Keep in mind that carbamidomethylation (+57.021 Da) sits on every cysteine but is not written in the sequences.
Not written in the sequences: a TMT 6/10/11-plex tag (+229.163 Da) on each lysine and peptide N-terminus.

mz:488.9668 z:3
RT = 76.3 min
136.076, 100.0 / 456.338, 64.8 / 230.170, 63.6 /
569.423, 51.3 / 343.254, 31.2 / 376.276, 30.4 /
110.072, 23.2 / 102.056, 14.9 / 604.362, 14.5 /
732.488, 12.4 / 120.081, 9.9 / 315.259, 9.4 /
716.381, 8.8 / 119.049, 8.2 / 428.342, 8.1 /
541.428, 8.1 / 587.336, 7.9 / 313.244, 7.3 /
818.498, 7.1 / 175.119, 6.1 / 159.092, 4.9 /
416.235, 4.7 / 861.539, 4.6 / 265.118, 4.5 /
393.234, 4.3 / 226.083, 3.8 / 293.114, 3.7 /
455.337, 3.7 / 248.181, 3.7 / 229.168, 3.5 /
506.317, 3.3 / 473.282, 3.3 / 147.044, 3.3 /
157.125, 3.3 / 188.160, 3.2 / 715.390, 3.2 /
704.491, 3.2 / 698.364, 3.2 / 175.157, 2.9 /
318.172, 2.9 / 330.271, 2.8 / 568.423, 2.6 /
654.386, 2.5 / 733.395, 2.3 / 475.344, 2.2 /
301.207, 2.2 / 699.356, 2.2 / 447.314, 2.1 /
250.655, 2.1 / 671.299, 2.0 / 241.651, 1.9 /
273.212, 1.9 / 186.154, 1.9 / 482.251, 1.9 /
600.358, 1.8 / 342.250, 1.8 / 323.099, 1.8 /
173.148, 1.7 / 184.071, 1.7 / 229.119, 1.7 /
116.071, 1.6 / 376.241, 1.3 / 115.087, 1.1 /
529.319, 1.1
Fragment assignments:
- 102.056: immonium E
- 136.076: immonium Y
- 230.170: tag ion
- 265.118: int. YE-CO
- 293.114: int. YE
- 315.259: a1
- 343.254: b1
- 376.276: y1
- 428.342: a2
- 456.338: b2
- 541.428: a3
- 569.423: b3
- 587.336: y3-NH3
- 604.362: y3
- 704.491: a4
- 715.390: y4-H2O
- 716.381: y4-NH3
- 732.488: b4
Potential peptides:
- LLIYENNK (almost certain)
Mods: only the fixed ones | Molecular formula: C62[13C]8H115N13[15N]2O18 | Share of listed intensity explained: 73% | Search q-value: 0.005

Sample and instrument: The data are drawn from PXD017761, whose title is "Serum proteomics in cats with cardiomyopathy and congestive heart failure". The sample was prepared from Felis catus. Sample details: material: serum. Proteins were proteolysed with trypsin. Measured on Q Exactive.